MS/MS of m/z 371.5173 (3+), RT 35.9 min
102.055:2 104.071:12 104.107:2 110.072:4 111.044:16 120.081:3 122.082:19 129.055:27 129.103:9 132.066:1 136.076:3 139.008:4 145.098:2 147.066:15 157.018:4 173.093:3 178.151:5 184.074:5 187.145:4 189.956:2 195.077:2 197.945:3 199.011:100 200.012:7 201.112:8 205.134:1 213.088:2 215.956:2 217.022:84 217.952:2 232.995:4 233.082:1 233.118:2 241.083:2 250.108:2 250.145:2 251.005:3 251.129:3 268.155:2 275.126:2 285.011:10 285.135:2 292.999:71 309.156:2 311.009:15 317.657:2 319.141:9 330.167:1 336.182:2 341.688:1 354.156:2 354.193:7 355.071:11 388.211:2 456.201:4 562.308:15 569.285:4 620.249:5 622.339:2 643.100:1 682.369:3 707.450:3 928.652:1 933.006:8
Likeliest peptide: EEATIIHHY
Probability: 0.90
Monoisotopic mass: 1111.5298 Da; Mass error: +0.2 ppm; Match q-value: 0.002; Species: Homo sapiens; Order taken from the database: E1-T4, H8-Y9
Peak annotations:
y2: 319.141
Imm-H: 110.072
y4: 569.285
y3: 456.201
Imm-Y: 136.076
y5: 682.369
a1: 102.055
b2-H2O: 241.083
y5^2: 341.688

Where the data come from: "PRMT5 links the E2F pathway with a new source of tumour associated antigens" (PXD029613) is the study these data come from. Origin (species): Homo sapiens. HLA class I complexes immunoprecipitated with W6/32 antibody, eluted with acetic acid, peptides separated on ProSwift RP-1S into two pooled fractions (even/odd), label-free, Orbitrap Fusion Lumos. Experimental condition: strain: HCT116; material: colon cancer cells. Protease: none. MS used: Orbitrap Fusion Lumos.